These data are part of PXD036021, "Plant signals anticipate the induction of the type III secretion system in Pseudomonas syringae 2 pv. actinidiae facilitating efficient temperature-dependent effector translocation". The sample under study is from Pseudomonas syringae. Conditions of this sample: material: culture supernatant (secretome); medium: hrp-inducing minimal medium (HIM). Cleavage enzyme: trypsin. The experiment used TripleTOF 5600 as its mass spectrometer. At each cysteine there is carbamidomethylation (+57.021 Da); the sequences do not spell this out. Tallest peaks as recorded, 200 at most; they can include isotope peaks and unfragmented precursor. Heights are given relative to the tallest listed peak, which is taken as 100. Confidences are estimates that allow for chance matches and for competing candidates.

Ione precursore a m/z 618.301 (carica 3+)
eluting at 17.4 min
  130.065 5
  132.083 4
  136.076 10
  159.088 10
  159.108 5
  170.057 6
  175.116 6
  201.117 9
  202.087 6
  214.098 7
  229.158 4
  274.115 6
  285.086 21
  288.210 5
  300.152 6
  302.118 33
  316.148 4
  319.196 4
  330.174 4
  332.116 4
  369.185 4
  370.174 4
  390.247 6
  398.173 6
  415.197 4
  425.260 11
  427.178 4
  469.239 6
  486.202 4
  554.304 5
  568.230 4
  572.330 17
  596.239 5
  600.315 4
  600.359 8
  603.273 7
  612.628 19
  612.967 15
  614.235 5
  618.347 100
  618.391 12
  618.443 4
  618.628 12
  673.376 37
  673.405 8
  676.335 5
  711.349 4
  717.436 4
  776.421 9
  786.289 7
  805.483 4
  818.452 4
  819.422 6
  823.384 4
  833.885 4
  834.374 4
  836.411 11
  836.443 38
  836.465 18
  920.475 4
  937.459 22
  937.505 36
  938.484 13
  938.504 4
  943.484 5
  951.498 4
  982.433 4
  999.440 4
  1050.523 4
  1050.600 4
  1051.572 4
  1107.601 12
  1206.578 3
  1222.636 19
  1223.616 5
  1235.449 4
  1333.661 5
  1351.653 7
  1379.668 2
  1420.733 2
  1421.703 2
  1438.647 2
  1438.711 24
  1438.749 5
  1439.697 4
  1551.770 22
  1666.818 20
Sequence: WDISEDGLTYTFHLR [99%]
Elemental formula: C85H121N21O26; Calculated monoisotopic mass: 1851.8792 Da; Bonds covered: 12 of 14; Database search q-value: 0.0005; Order not shown by the fragments: G7-L8, H13-L14
Explained peaks:
836.44 → y6
673.38 → y5
937.51 → y7
302.12 → b2
1438.71 → y12
1551.77 → y13
1666.82 → y14
1222.64 → y10
612.63 → prec-NH3+++
572.33 → y4
612.97 → prec-NH3+++ iso1
1107.60 → y9
425.26 → y3
136.08 → Imm-Y
1351.65 → y11
274.12 → a2
469.24 → y7++
819.42 → y6-NH3
175.12 → y1
676.34 → y11++
1333.66 → y11-H2O
554.30 → y9++
415.20 → b3
711.35 → y12-NH3++
920.48 → y7-NH3
938.50 → y7 iso1
999.44 → b9-H2O
316.15 → int(DIS)